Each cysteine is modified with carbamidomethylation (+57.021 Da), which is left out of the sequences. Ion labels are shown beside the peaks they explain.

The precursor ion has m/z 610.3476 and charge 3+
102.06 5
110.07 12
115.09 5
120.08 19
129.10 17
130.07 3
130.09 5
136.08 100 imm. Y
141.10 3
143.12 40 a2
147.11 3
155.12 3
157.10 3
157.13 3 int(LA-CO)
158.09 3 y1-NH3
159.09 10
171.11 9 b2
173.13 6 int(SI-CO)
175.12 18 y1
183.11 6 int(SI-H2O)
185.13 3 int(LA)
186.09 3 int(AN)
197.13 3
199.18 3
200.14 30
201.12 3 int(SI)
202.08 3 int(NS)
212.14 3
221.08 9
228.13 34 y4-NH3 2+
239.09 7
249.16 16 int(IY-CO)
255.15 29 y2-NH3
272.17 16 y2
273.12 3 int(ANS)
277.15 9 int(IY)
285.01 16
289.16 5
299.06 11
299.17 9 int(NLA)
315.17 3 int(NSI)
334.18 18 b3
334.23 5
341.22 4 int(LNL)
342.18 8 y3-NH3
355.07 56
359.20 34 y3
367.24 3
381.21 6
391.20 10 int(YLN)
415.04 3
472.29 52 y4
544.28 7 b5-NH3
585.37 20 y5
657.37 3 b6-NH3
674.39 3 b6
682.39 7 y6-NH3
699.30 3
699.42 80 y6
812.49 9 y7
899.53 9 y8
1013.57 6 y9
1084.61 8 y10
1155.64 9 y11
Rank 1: GIYLNLAANSINIISPR 99%
Molecular formula: C82H137N23O24; Explained intensity: 70%; Backbone bonds with an ion: 13 of 16; Organism: Homo sapiens

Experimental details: Sample source (organism): Homo sapiens. Experimental condition: material: peripheral blood mononuclear cells; treatment: untreated control; extract: cytoplasmic proteins; method: LC-MS/MS, Q Exactive. Cleavage enzyme: trypsin. Which fragmentation method? HCD.